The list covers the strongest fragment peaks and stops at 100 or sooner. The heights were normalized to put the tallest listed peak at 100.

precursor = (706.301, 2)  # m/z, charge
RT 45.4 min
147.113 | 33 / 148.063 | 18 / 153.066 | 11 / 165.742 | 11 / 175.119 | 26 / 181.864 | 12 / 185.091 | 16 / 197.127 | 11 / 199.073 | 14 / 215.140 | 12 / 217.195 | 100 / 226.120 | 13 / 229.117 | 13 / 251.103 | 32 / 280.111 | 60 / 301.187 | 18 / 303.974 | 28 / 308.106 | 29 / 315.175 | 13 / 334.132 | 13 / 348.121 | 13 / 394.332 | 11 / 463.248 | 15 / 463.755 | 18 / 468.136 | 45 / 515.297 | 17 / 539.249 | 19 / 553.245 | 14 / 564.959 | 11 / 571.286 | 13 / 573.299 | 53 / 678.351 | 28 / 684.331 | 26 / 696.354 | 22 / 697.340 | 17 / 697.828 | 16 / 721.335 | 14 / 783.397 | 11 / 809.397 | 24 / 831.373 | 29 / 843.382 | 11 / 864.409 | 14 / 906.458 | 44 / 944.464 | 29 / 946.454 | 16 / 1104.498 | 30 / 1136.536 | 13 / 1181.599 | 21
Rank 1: C[Carbamidomethyl]FC[Carbamidomethyl]LEEPQNSK, probability 0.99
Modified residues: carbamidomethylation on C1 and carbamidomethylation on C3
Molecular formula: C58H90N16O21S2
Monoisotopic mass: 1410.5908 Da
Intensity explained: 28%
From protein: Collagen alpha-1(XVI) chain (COL16A1, A0AAA9TRJ7)
Protein's organism: Bos taurus
Measured neutral mass: 1410.587 Da
Matched peaks: 147.113 y1 | 573.299 y5 | 944.464 y8 | 1104.498 y9 | 308.106 b2 | 468.136 b3 | 684.331 y6-H2O | 280.111 a2

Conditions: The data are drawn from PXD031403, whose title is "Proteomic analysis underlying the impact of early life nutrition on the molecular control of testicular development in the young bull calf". Organism(s): Bos taurus. Conditions of this sample: material: testes parenchyma. Proteolysis was carried out with trypsin. How were the spectra acquired? On Q Exactive, using HCD.